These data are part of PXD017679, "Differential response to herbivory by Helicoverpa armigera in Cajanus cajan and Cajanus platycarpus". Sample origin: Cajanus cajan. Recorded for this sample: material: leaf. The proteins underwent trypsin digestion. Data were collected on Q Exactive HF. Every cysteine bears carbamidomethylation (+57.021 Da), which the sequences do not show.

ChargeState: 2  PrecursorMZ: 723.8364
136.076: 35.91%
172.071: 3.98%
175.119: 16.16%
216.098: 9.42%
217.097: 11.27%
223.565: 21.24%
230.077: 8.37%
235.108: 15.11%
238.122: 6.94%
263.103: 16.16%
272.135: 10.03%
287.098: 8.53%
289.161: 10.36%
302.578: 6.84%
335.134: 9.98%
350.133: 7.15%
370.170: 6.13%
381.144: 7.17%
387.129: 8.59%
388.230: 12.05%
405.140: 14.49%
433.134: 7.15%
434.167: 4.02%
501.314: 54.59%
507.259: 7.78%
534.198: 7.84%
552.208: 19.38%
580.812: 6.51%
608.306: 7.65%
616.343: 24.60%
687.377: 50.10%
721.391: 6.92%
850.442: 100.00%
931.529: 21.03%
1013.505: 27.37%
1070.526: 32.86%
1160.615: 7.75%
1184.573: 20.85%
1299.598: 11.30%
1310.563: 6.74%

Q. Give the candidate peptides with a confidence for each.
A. FDNGYYADLVNR
How sure: 99%
Competing matches: nothing close

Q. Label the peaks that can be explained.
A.
ion	m/z
imm Y	136.076
internal-NG	172.071
y1	175.119
internal-DN	230.077
a2	235.108
b2	263.103
y2-NH3	272.135
internal-DNG	287.098
y2	289.161
internal-NGY	335.134
internal-YAD	350.133
y3	388.230
b4	434.167
y4	501.314
y8 2+	507.259
y5	616.343
y6	687.377
y7	850.442
y8	1013.505
y9	1070.526
y10	1184.573
y11	1299.598